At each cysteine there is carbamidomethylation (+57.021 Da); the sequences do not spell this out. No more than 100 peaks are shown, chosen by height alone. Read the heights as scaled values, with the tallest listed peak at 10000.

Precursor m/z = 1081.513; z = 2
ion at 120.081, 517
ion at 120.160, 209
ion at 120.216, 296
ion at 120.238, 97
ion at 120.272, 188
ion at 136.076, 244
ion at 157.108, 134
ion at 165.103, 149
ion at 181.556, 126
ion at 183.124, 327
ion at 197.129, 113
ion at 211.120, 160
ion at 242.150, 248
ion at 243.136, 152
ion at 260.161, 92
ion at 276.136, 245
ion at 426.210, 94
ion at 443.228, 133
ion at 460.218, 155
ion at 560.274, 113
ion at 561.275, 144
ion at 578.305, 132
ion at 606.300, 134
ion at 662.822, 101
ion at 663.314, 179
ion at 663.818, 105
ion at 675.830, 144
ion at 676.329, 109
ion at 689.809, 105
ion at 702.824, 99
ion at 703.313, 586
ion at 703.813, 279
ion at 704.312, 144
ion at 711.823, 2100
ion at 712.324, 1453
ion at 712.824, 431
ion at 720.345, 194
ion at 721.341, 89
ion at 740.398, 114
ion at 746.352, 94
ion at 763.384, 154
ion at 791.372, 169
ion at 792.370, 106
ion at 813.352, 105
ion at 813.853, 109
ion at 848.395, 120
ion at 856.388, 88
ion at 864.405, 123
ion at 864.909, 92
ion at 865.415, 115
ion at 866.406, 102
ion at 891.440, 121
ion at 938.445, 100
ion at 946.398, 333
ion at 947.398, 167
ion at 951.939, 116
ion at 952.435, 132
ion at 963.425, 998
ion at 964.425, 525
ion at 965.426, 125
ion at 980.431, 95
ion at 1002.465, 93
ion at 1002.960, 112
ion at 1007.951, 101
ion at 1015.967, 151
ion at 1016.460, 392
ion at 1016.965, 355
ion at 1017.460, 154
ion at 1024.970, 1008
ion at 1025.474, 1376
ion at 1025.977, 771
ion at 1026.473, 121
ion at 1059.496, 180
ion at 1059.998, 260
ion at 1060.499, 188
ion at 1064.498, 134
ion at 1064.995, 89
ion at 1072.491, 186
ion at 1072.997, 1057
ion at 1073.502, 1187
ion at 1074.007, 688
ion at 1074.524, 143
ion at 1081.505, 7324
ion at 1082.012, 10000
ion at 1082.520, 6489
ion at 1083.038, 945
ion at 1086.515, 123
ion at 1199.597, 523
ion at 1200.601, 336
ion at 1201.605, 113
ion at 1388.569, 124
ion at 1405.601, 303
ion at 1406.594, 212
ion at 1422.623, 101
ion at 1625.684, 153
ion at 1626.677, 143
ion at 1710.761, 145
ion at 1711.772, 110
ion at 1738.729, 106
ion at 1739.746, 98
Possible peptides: {"RATNYNAGDRSTDYGIFQI": "near certain, 99%"}
Share of listed intensity explained: 32%; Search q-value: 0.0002; From protein: Lysozyme C (LYZ, P61626); Location: 59-77; Measured neutral mass: 2161.011 Da; Residues the ladder does not order: R1-N4, S11-D13, Y14-F17
Labelled peaks: 120.081 [imm. F], 136.076 [imm. Y], 211.120 [b2-NH3], 242.150 [y2-H2O], 243.136 [y2-NH3], 260.161 [y2], 276.136 [internal FQ], 426.210 [b4-NH3], 443.228 [b4], 460.218 [internal DRST], 560.274 [b10++], 578.305 [a5], 606.300 [b5], 702.824 [b13-H2O++], 703.313 [b6-NH3], 704.312 [b6-NH3 isotope], 711.823 [b13++], 712.324 [b13++ isotope], 712.824 [b13++ 2nd isotope], 720.345 [b6], 721.341 [b6 isotope], 740.398 [y6], 763.384 [a7], 791.372 [b7], 792.370 [b7 isotope], 813.352 [b15-NH3++], 813.853 [b15-NH3++ isotope], 848.395 [b8], 938.445 [y8-H2O], 946.398 [b9-NH3], 947.398 [b9-NH3 isotope], 951.939 [b17++], 952.435 [b17++ isotope], 963.425 [b9], 964.425 [b9 isotope], 965.426 [b9 2nd isotope], 1015.967 [b18++], 1072.491 [prec-H2O++], 1072.997 [prec-NH3++], 1073.502 [prec-NH3++ isotope], 1074.007 [prec-NH3++ 2nd isotope], 1199.597 [y10], 1200.601 [y10 isotope], 1201.605 [y10 2nd isotope], 1405.601 [b13-NH3], 1406.594 [b13-NH3 isotope], 1422.623 [b13], 1625.684 [b15-NH3], 1626.677 [b15-NH3 isotope]

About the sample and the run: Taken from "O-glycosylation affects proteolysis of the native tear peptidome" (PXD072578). The sample was sourced from Homo sapiens. Endogenous (native) tear fluid peptides were profiled to characterise circulating O-glycopeptides and how O-glycan proximity affects proteolytic cleavage. Tear fluid from two individual donors and one pooled sample was analysed label-free without enzymatic digestion. Experimental condition: material: tear fluid; extract: endogenous peptides (10 kDa filtrate). No protease digestion was performed before the peptides were measured. Peptides were fragmented with HCD and the spectra were recorded on Orbitrap Eclipse.